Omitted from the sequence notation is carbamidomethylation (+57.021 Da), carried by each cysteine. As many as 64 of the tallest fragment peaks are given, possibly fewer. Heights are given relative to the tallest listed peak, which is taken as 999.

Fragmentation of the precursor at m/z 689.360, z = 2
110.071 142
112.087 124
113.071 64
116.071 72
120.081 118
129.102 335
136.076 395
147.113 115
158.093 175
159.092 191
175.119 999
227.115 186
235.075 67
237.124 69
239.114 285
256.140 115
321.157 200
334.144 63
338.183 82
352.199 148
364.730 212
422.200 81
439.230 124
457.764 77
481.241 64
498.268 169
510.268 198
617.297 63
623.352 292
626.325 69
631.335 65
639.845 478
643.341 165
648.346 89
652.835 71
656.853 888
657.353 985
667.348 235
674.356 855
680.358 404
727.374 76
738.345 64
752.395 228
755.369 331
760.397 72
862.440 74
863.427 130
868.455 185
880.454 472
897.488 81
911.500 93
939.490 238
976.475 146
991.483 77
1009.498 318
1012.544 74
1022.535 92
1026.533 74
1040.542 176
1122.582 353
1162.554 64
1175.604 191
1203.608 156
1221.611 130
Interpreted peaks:
112.09	imm. R-NH3
136.08	imm. Y
158.09	y1-NH3
175.12	y1
321.16	y2-NH3
338.18	y2
422.20	y3-NH3
439.23	y3
510.27	y4
623.35	y5
626.33	b5
680.36	p-H2O^2
727.37	a6
738.35	b6-NH3
752.40	y6
755.37	b6
868.46	b7
911.50	a8
939.49	b8
1012.54	a9
1022.54	b9-H2O
1040.54	b9
1175.60	a10
1203.61	b10
ID: (ac)-ARLENEIATYR - toss-up

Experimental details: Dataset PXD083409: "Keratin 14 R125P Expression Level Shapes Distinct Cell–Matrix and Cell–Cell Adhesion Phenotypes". The sample under study is from Homo sapiens. Sample conditions: material: integrin adhesion complexes from keratinocytes; time: 72 h culture; extract: DTBP-crosslinked integrin adhesion complex isolation, in-gel trypsin digestion. The digesting enzyme was trypsin. These spectra were measured on Q Exactive HF.